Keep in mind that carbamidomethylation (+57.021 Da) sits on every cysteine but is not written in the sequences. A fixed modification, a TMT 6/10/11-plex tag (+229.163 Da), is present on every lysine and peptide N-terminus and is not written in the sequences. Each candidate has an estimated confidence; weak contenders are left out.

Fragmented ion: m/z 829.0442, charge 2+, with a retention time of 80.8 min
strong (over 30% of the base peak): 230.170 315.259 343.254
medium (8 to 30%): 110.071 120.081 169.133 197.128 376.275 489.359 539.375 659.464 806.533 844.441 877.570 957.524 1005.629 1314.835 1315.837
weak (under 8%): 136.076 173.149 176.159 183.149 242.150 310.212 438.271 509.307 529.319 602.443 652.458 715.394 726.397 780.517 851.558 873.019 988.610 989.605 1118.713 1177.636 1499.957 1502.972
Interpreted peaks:
immonium F 120.081
int(PV-CO) 169.133
int(PV) 197.128
tag ion 230.170
int(IQ) 242.150
int(PVI) 310.212
a1 315.259
b1 343.254
y1 376.275
int(PVIQ) 438.271
y2 489.359
int(PVIQA) 509.307
b3 539.375
y3 602.443
b4 652.458
y4 659.464
b5 780.517
y5 806.533
b6 851.558
y6 877.570
y7-NH3 988.610
y7-NH3 isotope 989.605
y7 1005.629
y8 1118.713
y10 1314.835
y10 isotope 1315.837
Sequence: IPVIQAFGILK
How sure: secure
Modifications: only the fixed ones; Formula: C75[13C]8H139N15[15N]2O17; Precursor mass error: -0.3 ppm; Intensity explained: 84%; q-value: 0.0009; From protein: Fumarate hydratase, mitochondrial (Fh, P97807); Observed mass: 1656.074 Da; Termini: one end was not made by the enzyme; Stretches of unproven order: P2-V3

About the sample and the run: The sample was taken from Mus musculus. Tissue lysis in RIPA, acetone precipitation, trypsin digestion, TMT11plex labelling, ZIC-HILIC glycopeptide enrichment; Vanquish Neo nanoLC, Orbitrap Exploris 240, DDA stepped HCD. The sample: strain: C57BL/6N; sex: male and female mixed in TMT set. Digest: trypsin. For these measurements the instrument was Orbitrap Exploris 240 and fragmentation was done by HCD.